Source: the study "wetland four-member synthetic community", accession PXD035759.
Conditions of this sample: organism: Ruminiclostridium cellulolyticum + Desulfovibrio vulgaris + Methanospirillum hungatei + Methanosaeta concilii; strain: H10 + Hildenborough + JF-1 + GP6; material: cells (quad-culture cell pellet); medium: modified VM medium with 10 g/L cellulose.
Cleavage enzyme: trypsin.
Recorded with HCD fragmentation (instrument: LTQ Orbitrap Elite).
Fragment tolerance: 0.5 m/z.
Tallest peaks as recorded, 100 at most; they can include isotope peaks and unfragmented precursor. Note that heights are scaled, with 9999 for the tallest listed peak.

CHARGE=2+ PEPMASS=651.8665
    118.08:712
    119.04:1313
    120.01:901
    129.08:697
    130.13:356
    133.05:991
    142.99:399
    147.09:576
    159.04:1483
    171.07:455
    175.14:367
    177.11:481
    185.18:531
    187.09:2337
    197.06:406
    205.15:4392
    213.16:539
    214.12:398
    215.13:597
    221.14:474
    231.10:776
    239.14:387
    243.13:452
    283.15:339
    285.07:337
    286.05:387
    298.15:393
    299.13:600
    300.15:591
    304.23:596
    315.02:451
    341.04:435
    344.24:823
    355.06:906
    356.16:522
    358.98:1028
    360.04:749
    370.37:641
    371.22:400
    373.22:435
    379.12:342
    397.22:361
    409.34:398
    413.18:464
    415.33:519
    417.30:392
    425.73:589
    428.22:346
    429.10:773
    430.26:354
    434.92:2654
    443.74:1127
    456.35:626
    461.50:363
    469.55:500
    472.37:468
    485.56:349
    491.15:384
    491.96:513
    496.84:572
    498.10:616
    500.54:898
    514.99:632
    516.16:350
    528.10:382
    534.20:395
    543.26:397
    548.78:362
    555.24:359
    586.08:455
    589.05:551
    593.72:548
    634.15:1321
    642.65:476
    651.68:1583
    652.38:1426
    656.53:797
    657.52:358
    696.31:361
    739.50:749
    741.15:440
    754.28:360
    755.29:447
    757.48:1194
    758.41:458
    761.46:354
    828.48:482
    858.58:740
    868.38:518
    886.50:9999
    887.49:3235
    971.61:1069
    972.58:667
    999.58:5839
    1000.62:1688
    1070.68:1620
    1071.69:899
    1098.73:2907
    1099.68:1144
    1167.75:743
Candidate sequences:
#1 GRIESLTEIVSV (prob. 99%)
Formula: C56H99N15O20; Precursor mass error: -0.5 ppm; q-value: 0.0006; Species: Ruminiclostridium cellulolyticum; Residues the ladder does not order: G1-E4
Marked peaks:
118.08 y1
187.09 y2-H2O
197.06 b2-NH3
205.15 y2
304.23 y3
417.30 y4
428.22 a4
434.92 b8-H2O++
443.74 b8++
456.35 b4
500.54 b9++
543.26 b5
656.53 b6
657.52 b6 iso1
739.50 b7-H2O
757.48 b7
758.41 b7 iso1
886.50 b8
887.49 b8 iso1
971.61 a9
999.58 b9
1000.62 b9 iso1
1070.68 a10
1098.73 b10
1099.68 b10 iso1
1167.75 b11-H2O